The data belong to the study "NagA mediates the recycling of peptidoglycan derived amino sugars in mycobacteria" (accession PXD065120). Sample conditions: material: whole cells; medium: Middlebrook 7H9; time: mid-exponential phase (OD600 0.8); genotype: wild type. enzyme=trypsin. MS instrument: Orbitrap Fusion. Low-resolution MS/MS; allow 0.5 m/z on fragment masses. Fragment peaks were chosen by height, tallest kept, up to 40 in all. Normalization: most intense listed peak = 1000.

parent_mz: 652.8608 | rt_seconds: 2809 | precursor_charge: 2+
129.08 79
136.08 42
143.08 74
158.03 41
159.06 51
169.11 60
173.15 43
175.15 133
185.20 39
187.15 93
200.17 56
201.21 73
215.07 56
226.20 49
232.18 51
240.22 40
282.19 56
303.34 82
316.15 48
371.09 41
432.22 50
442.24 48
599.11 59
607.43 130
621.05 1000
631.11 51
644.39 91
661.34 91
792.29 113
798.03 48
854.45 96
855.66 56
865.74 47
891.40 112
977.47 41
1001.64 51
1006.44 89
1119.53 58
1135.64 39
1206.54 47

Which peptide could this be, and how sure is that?
M(+15.99)RFPLTTPLGR
Assignment confidence: confident

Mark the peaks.
y1 at 175.15, y2 at 232.18, y4 at 442.24, y8 at 854.45, y9 at 1001.64, b5 at 661.34, b7²⁺ at 432.22, y1-NH3 at 158.03, y2-NH3 at 215.07

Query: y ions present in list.
y1, y2, y4, y8 and y9.